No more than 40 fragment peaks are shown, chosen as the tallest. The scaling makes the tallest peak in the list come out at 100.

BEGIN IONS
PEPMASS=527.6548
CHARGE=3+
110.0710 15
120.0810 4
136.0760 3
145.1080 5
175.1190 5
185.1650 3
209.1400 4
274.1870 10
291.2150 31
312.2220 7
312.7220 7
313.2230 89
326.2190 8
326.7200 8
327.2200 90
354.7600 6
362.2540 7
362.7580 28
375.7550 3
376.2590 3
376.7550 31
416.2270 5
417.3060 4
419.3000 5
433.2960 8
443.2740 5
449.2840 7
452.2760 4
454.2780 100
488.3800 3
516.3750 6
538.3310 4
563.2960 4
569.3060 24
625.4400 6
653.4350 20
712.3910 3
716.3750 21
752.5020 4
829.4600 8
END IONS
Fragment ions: 291.2150 [y(1) +K[iTRAQ4plex]], 454.2780 [y(2) +Y], 569.3060 [y(3) +N[Deamidated]], 716.3750 [y(4) +F], 829.4600 [y(5) +I], 417.3060 [b(1) +[iTRAQ4plex]-K[iTRAQ4plex]], 516.3750 [b(2) +V], 653.4350 [b(3) +H], 327.2200 [b(3)(2+)], 752.5020 [b(4) +V], 376.7550 [b(4)(2+)], 433.2960 [b(5)(2+) +I], 274.1870 [y(1)-17], 488.3800 [a(2)], 625.4400 [a(3)], 449.2840 [internal VHVI], 110.0710 [Imm-H], 120.0810 [Imm-F], 136.0760 [Imm-Y], 145.1080 [cleaved tag]
ID: [iTRAQ4plex]-K[iTRAQ4plex]VHVIFN[Deamidated]YK[iTRAQ4plex]
Probability: 99%
Not ruled out: -
Error: -1.6 ppm
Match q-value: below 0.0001
Species: Mus musculus

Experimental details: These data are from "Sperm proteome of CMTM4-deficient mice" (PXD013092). The biological material was derived from Mus musculus. Sample conditions: material: sperm; itraq mix: Cmtm4 knockout and wild type. Digest: trypsin. The experiment used Q Exactive as its mass spectrometer.